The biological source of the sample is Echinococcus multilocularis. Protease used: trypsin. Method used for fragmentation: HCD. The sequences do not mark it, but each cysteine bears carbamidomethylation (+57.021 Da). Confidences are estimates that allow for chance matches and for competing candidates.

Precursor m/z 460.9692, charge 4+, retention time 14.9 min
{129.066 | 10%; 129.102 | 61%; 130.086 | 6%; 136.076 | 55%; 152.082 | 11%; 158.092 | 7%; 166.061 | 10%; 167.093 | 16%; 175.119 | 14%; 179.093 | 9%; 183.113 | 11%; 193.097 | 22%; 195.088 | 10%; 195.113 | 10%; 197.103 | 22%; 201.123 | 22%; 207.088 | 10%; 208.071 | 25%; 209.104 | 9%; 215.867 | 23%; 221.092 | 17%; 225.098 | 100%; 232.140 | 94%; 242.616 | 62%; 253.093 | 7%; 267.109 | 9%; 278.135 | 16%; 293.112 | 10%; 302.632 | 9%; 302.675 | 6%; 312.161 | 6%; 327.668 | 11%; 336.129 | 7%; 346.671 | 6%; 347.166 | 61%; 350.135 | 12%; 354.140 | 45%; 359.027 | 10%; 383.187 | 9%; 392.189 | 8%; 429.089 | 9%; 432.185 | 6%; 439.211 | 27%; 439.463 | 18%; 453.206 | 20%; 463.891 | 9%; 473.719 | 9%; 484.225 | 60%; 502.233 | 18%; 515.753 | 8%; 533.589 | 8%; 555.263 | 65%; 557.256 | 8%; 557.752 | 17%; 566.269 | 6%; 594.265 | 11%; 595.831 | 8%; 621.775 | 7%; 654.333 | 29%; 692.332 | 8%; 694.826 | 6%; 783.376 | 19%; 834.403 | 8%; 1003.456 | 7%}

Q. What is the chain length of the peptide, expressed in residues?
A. A total of 16 residues.

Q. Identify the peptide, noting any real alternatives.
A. SHEVKEQGYEVAHDGR (confident, 99%)

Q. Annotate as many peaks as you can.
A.
m/z 136.076: immonium Y
m/z 158.092: y(1)-NH3
m/z 175.119: y(1)
m/z 193.097: GY-CO internal
m/z 197.103: a(2)
m/z 207.088: b(2)-H2O
m/z 209.104: AH internal
m/z 221.092: GY internal
m/z 225.098: b(2)
m/z 232.140: y(2)
m/z 242.616: y(4)++
m/z 253.093: HD internal
m/z 267.109: HE internal
m/z 278.135: y(5)++
m/z 293.112: YE internal
m/z 327.668: y(6)++
m/z 336.129: b(3)-H2O
m/z 346.671: b(6)-H2O++
m/z 347.166: y(3)
m/z 350.135: GYE internal
m/z 354.140: b(3)
m/z 383.187: y(7)-H2O++
m/z 392.189: y(7)++
m/z 439.211: b(8)-H2O++
m/z 453.206: b(4)
m/z 473.719: y(8)++
m/z 484.225: y(4)
m/z 502.233: y(9)++
m/z 555.263: y(5)
m/z 557.256: y(10)-H2O++
m/z 557.752: y(10)-NH3++
m/z 566.269: y(10)++
m/z 594.265: b(10)++
m/z 621.775: y(11)-H2O++
m/z 654.333: y(6)
m/z 692.332: b(6)-H2O
m/z 694.826: y(12)++
m/z 783.376: y(7)
m/z 1003.456: y(9)

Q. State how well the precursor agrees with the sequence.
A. The error is -1.2 ppm, given a calculated m/z of 460.9698.

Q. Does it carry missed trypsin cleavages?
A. Missed cleavages: 1; C-terminal to K5.

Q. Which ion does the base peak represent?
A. Peak m/z 225.098 -> b(2): the first 2 residues (SH), charge 1+.